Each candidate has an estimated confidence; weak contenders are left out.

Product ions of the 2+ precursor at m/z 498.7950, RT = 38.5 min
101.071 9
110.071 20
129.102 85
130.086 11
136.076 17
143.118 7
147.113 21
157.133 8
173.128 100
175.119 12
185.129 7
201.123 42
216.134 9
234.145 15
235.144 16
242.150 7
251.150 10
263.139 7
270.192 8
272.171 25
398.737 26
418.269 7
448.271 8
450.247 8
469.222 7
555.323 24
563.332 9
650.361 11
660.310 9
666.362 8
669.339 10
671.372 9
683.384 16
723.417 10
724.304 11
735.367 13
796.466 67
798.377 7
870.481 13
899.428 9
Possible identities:
1. TVLQHAISK [0.99]
Modifications: none
Chemical formula: C44H77N13O13
Calculated mass: 995.5764 Da
Matched intensity: 71%
Observed mass: 995.575 Da
Peak labels:
101.071 9 Imm-Q
110.071 20 Imm-H
129.102 85 y1-H2O
130.086 11 y1-NH3
136.076 17 unknown
143.118 7 unknown
147.113 21 y1
157.133 8 int AI-CO
173.128 100 a2
175.119 12 unknown
185.129 7 int AI
201.123 42 b2
216.134 9 y2-H2O
234.145 15 y2
235.144 16 unknown
242.150 7 int LQ
251.150 10 unknown
263.139 7 unknown
270.192 8 unknown
272.171 25 unknown
398.737 26 y7^2
418.269 7 y4
448.271 8 y8^2
450.247 8 int LQHA
469.222 7 unknown
555.323 24 y5
563.332 9 unknown
650.361 11 b6
660.310 9 unknown
666.362 8 y6-NH3
669.339 10 unknown
671.372 9 unknown
683.384 16 y6
723.417 10 unknown
724.304 11 unknown
735.367 13 unknown
796.466 67 y7
798.377 7 unknown
870.481 13 unknown
899.428 9 unknown
Likely also present: SKIQHTETVMYR/3 at m/z 498.26, with y1 175.12, y3 469.22, y5 669.34, y6 798.38, y7 899.43

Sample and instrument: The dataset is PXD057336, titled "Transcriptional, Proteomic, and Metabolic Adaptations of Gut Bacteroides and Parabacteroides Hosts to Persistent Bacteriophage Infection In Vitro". Peptides were produced with trypsin as the protease. Which instrument and fragmentation? Orbitrap Exploris 480 and HCD.